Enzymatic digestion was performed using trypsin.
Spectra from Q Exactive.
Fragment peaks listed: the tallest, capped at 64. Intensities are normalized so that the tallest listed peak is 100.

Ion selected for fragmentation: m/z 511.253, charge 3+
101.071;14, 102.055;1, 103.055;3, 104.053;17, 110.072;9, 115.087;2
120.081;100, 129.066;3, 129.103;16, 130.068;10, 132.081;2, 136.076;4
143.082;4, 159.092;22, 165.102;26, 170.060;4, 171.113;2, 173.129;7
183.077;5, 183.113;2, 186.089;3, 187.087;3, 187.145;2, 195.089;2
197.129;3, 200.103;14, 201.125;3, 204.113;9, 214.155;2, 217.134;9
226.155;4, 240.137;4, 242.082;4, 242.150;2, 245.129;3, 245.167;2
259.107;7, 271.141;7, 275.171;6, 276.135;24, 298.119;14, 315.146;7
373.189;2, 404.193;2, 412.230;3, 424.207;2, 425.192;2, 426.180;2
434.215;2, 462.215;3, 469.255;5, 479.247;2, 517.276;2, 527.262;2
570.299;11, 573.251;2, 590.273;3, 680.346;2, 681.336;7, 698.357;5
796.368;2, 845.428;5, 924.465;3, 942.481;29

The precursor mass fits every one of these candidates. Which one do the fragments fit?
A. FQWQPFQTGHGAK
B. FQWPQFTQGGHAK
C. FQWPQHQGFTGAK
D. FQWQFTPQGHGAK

Candidate A.

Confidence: secure
Peak identities:
275.171  y3 +GAK
412.230  y4 +H
469.255  y5 +G
570.299  y6 +T
698.357  y7 +Q
845.428  y8 +F
942.481  y9 +P
276.135  b2 +FQ
462.215  b3 +W
590.273  b4 +Q
129.103  y1-H2O
201.125  y2-NH3
680.346  y7-H2O
681.336  y7-NH3
924.465  y9-H2O
527.262  y10-NH3^2
259.107  b2-NH3
573.251  b4-NH3
434.215  a3
129.066  int. GA
195.089  int. GH
217.134  int. PF-CO
245.129  int. PF
315.146  int. QW
373.189  int. QPF
101.071  imm. Q
110.072  imm. H
120.081  imm. F
159.092  imm. W